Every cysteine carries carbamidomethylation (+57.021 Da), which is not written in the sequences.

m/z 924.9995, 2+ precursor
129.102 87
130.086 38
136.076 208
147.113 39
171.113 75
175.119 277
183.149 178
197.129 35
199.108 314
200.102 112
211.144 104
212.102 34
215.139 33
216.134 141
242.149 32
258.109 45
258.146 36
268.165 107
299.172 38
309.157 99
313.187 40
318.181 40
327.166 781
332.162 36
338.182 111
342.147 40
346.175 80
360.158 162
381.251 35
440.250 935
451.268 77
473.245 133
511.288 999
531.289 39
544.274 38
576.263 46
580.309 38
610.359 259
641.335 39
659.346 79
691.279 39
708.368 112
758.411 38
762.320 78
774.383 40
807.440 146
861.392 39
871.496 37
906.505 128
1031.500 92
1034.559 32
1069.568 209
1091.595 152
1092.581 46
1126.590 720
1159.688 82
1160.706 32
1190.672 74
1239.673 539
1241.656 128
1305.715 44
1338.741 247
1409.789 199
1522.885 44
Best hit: [+27.9949]-ISM[+15.9949]LAVVGYLVQEAGVR - low
Peak labels: 136.076 (imm. Y), 175.119 (y(1)), 531.289 (y(5)), 641.335 (b(6)-H2O), 659.346 (b(6)), 758.411 (b(7)), 871.496 (y(8)), 1034.559 (y(9)), 1091.595 (b(10)), 1190.672 (b(11))

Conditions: The sample is from Phaeodactylum tricornutum. Sample details: material: cells. The digesting enzyme was trypsin. Run on Q Exactive Plus.